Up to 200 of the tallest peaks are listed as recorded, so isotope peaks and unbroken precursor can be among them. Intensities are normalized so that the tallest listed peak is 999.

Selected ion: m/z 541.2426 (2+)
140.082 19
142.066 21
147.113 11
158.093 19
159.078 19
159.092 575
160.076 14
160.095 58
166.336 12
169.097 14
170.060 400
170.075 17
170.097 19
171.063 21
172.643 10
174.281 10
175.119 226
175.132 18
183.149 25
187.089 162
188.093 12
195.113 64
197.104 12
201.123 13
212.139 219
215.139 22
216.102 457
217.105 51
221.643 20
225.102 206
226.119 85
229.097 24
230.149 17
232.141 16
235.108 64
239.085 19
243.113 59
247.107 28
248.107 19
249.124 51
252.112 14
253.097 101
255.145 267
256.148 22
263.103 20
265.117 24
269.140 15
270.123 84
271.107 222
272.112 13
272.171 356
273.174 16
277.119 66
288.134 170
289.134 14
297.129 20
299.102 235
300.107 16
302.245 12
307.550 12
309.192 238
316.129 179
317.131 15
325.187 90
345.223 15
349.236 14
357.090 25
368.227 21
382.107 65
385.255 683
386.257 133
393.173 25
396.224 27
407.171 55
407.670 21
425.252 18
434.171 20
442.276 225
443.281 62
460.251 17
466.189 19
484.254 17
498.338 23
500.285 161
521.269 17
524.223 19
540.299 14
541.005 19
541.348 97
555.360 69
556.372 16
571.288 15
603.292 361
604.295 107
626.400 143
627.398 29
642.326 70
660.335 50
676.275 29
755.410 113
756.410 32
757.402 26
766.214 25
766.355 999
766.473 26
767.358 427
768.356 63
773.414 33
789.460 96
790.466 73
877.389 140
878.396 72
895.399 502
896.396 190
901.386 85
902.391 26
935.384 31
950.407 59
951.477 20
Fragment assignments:
y1: 175.119
y2: 272.171
y3: 385.255
y4: 500.285
y5: 603.292
y6: 766.355
y7: 895.399
b2: 316.129
y1-NH3: 158.093
y2-NH3: 255.145
y3-NH3: 368.227
y7-H2O: 877.389
a2: 288.134
int. YCD: 382.107
Imm-W: 159.092
Imm-W 13C: 160.095
y2-NH3 13C: 256.148
y2 13C: 273.174
a2 13C: 289.134
b2 13C: 317.131
y3 13C: 386.257
y5 13C: 604.295
y6 13C: 767.358
y6 13C2: 768.356
y7-H2O 13C: 878.396
y7 13C: 896.396
ID: WEYCDIPR (0.99)
Modifications: none; Chemical formula: C49H68N12O14S; Calculated mass: 1080.4699 Da; Precursor mass error: +0.7 ppm; Intensity explained: 53%; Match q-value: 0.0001; Source protein: Plasminogen (Plg, Q01177); Residues: 254-261; Taxon: Rattus norvegicus; Neutral mass: 1080.471 Da; Stretches of unproven order: none

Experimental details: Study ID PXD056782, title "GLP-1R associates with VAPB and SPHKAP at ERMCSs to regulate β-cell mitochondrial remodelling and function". Taxon: Rattus norvegicus. Recorded for this sample: material: beta cell line (insulinoma cells); extract: anti-FLAG co-immunoprecipitate, on-bead tryptic digest. Proteolysis: trypsin. Mass spectrometer: Q Exactive. Fragmentation method: HCD.